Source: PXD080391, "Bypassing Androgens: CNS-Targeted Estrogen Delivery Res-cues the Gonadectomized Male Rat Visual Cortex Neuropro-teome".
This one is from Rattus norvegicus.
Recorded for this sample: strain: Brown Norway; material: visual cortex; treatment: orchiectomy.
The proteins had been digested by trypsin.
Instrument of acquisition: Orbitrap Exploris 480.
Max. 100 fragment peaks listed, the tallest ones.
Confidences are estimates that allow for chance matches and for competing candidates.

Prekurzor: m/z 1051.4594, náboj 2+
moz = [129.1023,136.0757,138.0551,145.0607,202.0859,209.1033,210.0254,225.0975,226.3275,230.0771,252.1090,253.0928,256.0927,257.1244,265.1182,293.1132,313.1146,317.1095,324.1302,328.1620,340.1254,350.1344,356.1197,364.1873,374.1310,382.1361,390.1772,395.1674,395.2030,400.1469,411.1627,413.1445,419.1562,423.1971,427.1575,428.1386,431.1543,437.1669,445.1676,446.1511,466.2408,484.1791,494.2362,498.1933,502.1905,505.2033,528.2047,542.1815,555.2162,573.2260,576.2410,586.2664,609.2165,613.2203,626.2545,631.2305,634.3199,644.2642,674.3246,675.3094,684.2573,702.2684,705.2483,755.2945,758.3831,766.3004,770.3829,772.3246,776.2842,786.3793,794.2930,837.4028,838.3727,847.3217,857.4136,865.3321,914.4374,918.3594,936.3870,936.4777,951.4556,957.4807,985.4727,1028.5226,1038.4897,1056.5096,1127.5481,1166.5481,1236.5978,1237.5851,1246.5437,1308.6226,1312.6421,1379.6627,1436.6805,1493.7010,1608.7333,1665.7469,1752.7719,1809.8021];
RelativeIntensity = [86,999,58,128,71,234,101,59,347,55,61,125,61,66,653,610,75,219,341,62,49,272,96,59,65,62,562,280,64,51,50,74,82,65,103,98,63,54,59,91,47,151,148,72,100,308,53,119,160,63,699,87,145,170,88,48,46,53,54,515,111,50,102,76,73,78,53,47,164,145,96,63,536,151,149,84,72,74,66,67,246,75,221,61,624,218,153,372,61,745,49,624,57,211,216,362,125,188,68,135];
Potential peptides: {"YEGSGDGGAAAQSLYVAN(deam)HAY": "very high"}
Chemical formula: C91H128N24O34
Calculated mass: 2100.9025 Da
Error: +0.8 ppm
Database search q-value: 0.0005
Fragment matches:
* 390.1772 = y3
* 505.2033 = y4
* 576.2410 = y5
* 675.3094 = y6
* 838.3727 = y7
* 951.4556 = y8
* 1038.4897 = y9
* 1166.5481 = y10
* 1237.5851 = y11
* 1308.6226 = y12
* 1379.6627 = y13
* 1436.6805 = y14
* 1493.7010 = y15
* 1608.7333 = y16
* 1665.7469 = y17
* 1752.7719 = y18
* 1809.8021 = y19
* 293.1132 = b2
* 350.1344 = b3
* 437.1669 = b4
* 609.2165 = b6
* 794.2930 = b9
* 865.3321 = b10
* 419.1562 = b4-H2O
* 705.2483 = b8-H2O
* 776.2842 = b9-H2O
* 847.3217 = b10-H2O
* 918.3594 = b11-H2O
* 1246.5437 = b14-H2O
* 265.1182 = a2
* 766.3004 = a9
* 145.0607 = GS internal
* 209.1033 = HA internal
* 225.0975 = N(deam)H-CO internal
* 230.0771 = GDG internal
* 253.0928 = N(deam)H internal
* 257.1244 = GGAA internal
* 317.1095 = GSGD internal
* 324.1302 = AN(deam)H internal
* 364.1873 = SLY internal
* 395.1674 = AN(deam)HA internal
* 423.1971 = VAN(deam)H internal
* 136.0757 = Imm-Y